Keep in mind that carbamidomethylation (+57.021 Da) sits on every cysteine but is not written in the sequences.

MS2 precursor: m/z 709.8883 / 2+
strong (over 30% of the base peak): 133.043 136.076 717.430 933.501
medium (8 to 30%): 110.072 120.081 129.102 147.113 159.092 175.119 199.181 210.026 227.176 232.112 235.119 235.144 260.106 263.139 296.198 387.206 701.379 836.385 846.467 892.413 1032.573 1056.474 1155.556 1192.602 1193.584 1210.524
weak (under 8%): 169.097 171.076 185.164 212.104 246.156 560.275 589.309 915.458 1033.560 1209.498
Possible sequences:
* LLCVSEGTSIIAR | 0.99
Mods: only the fixed ones
Formula: C60H107N17O20S
Theoretical neutral mass: 1417.7599 Da
Mass error: +1.5 ppm
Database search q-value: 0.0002
Protein's organism: Trypanosoma brucei
Ions assigned: imm(C(cam)) at 133.043 | y1 at 175.119 | a2 at 199.181 | b2 at 227.176 | internal CV-CO at 232.112 | y2 at 246.156 | internal CV at 260.106 | b3 at 387.206 | parent-NH3^2 at 701.379 | y7 at 717.430 | y8 at 846.467 | y9 at 933.501 | y10 at 1032.573 | y11 at 1192.602

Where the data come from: Organism(s): Trypanosoma brucei. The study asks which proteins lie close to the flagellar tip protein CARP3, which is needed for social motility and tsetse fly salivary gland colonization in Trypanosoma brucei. Proteolytic enzyme: trypsin. Measurements were performed with Q Exactive as the instrument. Processing: isotope clusters collapsed and converted to charge 1; other peaks left as measured.